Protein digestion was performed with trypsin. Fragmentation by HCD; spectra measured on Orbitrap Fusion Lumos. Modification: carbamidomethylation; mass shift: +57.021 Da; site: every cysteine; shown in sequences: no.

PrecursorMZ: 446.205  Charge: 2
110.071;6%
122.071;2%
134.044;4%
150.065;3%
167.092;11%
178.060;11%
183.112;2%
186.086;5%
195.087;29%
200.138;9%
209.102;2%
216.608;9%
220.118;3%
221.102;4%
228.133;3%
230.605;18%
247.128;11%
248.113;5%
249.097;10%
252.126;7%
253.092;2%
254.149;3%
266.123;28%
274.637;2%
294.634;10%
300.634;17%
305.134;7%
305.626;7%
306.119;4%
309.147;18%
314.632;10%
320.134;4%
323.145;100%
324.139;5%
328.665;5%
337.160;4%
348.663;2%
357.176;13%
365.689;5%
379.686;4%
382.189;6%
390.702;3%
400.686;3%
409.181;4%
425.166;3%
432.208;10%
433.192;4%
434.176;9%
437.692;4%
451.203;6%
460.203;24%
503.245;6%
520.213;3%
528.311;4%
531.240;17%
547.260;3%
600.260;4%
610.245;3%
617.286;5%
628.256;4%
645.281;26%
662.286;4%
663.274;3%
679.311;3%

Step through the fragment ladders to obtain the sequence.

With a charge of 2+, the precursor at m/z 446.205 amounts to 890.395 Da as a neutral molecule.

y ions, from the C-terminus, starting at water plus a proton (19.018):
y1 134.044: +115.026 = D
y2 247.128: +113.084 = L/I
y4 432.208: +185.080 = a gap consistent with A + N, or G + Q
The last y ion falls 459.19 short of MH+, which corresponds to a stretch that the mass alone does not identify

Take a proton (1.007) as the start and read the b series from the N-terminus:
b2 195.087: +194.080 = a gap consistent with G + H
b3 323.145: +128.058 = Q
b4 460.203: +137.058 = H
b5 531.240: +71.037 = A
b6 645.281: +114.041 = N
Taking water and the last b ion from MH+ leaves 228.11 = a gap consistent with D + L/I, or E + V, or M + P

That gives <194.080>QHANLD; these steps do not settle the rest. L is written for L/I.

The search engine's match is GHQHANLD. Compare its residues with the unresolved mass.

The gap of 194.080 is GH, calculated 194.080.
Total: 890.399 Da calculated, 890.395 Da from the precursor.

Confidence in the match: secure
Assignments:
imm(H)	110.07
y_1	134.04
a_2	167.09
internal AN	186.09
b_2	195.09
internal NL-CO	200.14
internal HA	209.10
internal NL	228.13
b_4^2	230.61
y_2	247.13
b_5^2	266.12
b_3-H2O	305.13
b_3-NH3	306.12
b_6-NH3^2	314.63
b_3	323.15
internal QHA	337.16
b_7^2	379.69
y_7-NH3^2	409.18
y_4	432.21
precursor-NH3^2	437.69
internal QHAN	451.20
b_4	460.20
a_5	503.25
b_5	531.24
a_6	617.29
b_6-NH3	628.26
b_6	645.28
y_6-H2O	679.31